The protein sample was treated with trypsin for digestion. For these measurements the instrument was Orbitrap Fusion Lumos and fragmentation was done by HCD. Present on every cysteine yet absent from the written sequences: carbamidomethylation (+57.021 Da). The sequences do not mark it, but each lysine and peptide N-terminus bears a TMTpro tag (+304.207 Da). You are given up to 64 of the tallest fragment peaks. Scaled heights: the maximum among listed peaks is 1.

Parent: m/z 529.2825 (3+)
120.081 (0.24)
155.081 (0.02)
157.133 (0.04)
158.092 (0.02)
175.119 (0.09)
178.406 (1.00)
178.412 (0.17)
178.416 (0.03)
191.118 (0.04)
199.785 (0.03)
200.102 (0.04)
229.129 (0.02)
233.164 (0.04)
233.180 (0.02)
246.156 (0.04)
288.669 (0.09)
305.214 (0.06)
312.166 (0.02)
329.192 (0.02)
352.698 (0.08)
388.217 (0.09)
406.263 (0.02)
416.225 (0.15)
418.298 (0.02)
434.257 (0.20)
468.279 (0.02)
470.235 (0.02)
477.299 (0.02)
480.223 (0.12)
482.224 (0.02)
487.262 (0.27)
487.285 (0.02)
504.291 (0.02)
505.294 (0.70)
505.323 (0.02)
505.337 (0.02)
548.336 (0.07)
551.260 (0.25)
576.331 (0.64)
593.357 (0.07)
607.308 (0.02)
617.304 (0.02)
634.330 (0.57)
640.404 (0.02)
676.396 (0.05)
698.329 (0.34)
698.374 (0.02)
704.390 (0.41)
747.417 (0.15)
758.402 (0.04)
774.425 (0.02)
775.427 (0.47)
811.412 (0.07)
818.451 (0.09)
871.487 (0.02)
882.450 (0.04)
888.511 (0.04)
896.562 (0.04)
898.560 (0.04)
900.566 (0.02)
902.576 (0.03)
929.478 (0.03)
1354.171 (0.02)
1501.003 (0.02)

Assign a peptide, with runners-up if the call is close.
EAAQAIFASM[+15.9949]AR, probability 99%

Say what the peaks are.
505.294 b2
576.331 b3
634.330 y6-CH4SO
775.427 b5
704.390 b4
698.329 y6
487.262 y5-CH4SO
551.260 y5
120.081 immonium F
434.257 b1
747.417 y7-CH4SO
416.225 y4-CH4SO
480.223 y4
175.119 y1
818.451 y8-CH4SO
548.336 a3
811.412 y7
305.214 intact tag
676.396 a4
888.511 b6
882.450 y8
246.156 y2
200.102 int. AQ
758.402 b5-NH3
329.192 y3-CH4SO
487.285 b2-H2O
406.263 a1
158.092 y1-NH3
477.299 a2
871.487 b6-NH3
229.129 y2-NH3

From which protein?
Vang-like protein 2 (VANGL2, Q9ULK5), residues 389 to 400.

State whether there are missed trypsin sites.
None present.

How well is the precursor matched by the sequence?
From the calculated m/z, 529.2824, an error of +0.1 ppm follows.

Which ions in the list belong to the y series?
y1, y2, y4, y5, y6, y7 and y8.